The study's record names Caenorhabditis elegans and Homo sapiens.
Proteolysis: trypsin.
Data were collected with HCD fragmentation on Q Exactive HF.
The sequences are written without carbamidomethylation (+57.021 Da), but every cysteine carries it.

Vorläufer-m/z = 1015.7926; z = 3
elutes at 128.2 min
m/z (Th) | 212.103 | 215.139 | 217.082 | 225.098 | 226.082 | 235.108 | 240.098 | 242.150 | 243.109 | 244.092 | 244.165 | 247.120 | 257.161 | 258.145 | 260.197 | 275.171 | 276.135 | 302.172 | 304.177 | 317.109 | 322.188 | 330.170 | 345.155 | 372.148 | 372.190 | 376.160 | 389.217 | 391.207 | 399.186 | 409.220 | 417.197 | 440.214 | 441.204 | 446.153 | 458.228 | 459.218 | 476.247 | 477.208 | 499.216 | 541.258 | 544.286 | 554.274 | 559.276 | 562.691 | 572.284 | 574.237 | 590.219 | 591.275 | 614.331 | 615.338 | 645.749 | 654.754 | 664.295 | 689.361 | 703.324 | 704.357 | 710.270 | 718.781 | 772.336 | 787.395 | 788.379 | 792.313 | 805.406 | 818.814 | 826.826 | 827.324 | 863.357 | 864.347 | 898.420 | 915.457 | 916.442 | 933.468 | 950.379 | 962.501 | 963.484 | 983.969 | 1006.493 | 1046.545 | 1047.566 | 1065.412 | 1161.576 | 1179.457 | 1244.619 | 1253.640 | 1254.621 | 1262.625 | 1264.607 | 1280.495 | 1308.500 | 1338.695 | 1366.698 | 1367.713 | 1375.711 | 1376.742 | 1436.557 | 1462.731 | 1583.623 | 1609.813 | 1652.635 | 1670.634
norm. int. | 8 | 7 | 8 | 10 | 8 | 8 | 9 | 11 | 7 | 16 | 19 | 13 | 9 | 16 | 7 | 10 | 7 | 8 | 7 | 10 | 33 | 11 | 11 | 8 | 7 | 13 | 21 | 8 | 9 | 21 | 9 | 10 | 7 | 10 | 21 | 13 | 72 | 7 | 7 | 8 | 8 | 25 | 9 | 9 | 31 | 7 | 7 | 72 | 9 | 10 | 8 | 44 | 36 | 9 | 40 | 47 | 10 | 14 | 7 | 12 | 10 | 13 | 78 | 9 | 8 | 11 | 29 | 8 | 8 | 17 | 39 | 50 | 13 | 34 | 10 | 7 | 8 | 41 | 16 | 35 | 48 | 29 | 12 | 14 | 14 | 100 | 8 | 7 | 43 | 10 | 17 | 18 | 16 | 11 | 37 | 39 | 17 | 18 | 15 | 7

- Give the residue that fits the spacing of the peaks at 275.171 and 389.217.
  Delta = 114.046; match: asparagine (N) (residue mass 114.043).

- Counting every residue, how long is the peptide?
  The peptide has 26 residues.

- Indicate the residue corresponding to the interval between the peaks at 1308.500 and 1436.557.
  The peaks are 128.057 apart, matching glutamine (Q) with residue mass 128.059.

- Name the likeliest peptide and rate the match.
  AIHSYMCSDNEQFSITDIQTLDSNQK 99%

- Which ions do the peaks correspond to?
  215.139 = int IT | 217.082 = int TD | 225.098 = int HS | 226.082 = int NE-H2O | 235.108 = int FS | 242.150 = int IQ | 243.109 = int NQ | 244.092 = int NE | 257.161 = y2-H2O | 258.145 = y2-NH3 | 275.171 = y2 | 276.135 = int QF | 302.172 = int SIT | 304.177 = b3-H2O | 317.109 = int SDN | 322.188 = b3 | 372.190 = y3-NH3 | 389.217 = y3 | 391.207 = b4-H2O | 409.220 = b4 | 417.197 = int SITD | 446.153 = int SDNE | 458.228 = int TDIQ | 459.218 = y4-NH3 | 476.247 = y4 | 544.286 = a5 | 554.274 = b5-H2O | 572.284 = b5 | 591.275 = y5 | 645.749 = b11-H2O++ | 654.754 = b11++ | 703.324 = b6 | 704.357 = y6 | 710.270 = b12-NH3++ | 718.781 = b12++ | 787.395 = y7-H2O | 788.379 = y7-NH3 | 792.313 = b13++ | 805.406 = y7 | 826.826 = b14-H2O++ | 827.324 = b14-NH3++ | 863.357 = b7 | 915.457 = y8-H2O | 916.442 = y8-NH3 | 933.468 = y8 | 950.379 = b8 | 1046.545 = y9 | 1065.412 = b9 | 1161.576 = y10 | 1179.457 = b10 | 1244.619 = y11-H2O | 1262.625 = y11 | 1308.500 = b11 | 1375.711 = y12 | 1436.557 = b12 | 1462.731 = y13 | 1583.623 = b13 | 1609.813 = y14 | 1652.635 = b14-H2O

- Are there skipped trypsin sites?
  No.

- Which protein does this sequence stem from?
  MD-2-related lipid-recognition domain-containing protein (C17F4.7, Q9BKP8, Caenorhabditis elegans), residues 34 to 59.

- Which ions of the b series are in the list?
  b3, b4, b5, b6, b7, b8, b9, b10, b11, b12 and b13.